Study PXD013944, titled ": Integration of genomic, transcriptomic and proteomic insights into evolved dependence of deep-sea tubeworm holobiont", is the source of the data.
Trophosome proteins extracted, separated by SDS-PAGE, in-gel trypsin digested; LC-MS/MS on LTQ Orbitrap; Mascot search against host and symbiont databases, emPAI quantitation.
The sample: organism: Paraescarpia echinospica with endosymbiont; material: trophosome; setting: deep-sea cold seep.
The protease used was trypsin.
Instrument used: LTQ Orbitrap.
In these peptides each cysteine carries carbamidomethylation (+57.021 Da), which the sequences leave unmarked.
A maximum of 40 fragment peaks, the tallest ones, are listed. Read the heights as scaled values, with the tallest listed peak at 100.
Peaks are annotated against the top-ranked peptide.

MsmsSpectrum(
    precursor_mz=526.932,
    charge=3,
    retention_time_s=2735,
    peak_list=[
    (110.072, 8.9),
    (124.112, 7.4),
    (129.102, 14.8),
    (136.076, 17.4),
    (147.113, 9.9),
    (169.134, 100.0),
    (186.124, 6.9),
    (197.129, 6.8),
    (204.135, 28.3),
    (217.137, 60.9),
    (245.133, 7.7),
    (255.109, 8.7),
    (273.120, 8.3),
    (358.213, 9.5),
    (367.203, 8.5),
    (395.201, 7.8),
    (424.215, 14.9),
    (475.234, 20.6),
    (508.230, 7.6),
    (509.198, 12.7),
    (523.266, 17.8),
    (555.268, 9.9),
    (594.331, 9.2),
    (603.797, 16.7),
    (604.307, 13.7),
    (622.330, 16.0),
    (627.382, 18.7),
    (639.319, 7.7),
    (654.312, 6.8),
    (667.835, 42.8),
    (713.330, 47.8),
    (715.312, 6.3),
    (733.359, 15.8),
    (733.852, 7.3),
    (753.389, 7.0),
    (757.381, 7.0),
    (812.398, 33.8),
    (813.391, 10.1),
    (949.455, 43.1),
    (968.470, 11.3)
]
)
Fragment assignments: y1 at 147.113; y2 at 204.135; y3 at 367.203; y4 at 424.215; y5 at 555.268; y7 at 713.330; y8 at 812.398; y9 at 949.455; y9^2 at 475.234; y12^2 at 603.797; y13^2 at 639.319; y14^2 at 667.835; y15^2 at 733.359; b2 at 245.133; y1-H2O at 129.102; y2-H2O at 186.124; y10-NH3^2 at 523.266; a2 at 217.137; GASG internal at 273.120; imm H at 110.072; imm Y at 136.076
Assignment: LMGASGIHVGTMGYGK (confident, 99%)
Modified residues: none
Elemental formula: C68H111N19O20S2
Calculated monoisotopic mass: 1577.7694 Da
Explained intensity: 62%
Bond coverage: 12 of 15
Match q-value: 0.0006
Measured neutral mass: 1577.774 Da
Order not fixed by the main ion series: S5-I7, G10-T11